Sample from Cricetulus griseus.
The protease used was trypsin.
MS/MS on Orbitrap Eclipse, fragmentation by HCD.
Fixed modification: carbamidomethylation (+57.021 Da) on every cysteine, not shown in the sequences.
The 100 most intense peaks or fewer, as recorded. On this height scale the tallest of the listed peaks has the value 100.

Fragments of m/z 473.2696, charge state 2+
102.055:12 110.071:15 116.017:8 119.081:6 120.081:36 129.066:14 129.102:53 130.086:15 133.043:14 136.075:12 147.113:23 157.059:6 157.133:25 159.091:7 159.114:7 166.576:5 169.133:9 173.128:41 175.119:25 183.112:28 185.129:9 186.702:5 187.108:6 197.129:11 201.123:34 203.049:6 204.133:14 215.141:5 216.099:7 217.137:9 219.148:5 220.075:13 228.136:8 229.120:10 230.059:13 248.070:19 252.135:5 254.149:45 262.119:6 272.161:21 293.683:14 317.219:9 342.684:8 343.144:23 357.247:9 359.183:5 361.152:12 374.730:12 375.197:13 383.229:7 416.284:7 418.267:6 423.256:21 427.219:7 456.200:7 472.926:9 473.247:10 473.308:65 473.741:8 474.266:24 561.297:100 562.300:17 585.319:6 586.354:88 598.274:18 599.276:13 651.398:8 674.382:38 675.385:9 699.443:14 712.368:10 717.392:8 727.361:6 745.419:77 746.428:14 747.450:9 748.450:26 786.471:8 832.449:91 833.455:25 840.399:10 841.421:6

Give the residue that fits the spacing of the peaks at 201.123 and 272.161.
Measured gap 71.038 versus residue mass 71.037: a match to alanine (A).

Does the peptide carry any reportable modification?
No modifications to list.

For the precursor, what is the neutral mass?
(m/z − 1.00728) × 2 = 944.525 Da.

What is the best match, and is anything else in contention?
#1 ISAISVAER | confident, 99%

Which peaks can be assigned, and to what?
E immonium 102.055 | internal AI-CO 157.133 | internal SV-CO 159.114 | a_2 173.128 | y_1 175.119 | b_2-H2O 183.112 | internal AI 185.129 | internal SV 187.108 | b_2 201.123 | y_4-NH3 2+ 229.120 | b_3-H2O 254.149 | b_3 272.161 | y_3 375.197 | y_5 561.297 | y_5 isotope 562.300 | y_6 674.382 | y_6 isotope 675.385 | y_7 745.419 | y_7 isotope 746.428 | y_8 832.449 | y_8 isotope 833.455
Likely also present: CSLPATLGK, charge 2, m/z 473.75; its peaks: y_1 147.113 | y_2 204.133 | b_2 248.070 | y_3 317.219 | b_3 361.152 | y_4 418.267 | y_6 586.354 | y_7 699.443 | y_8 786.471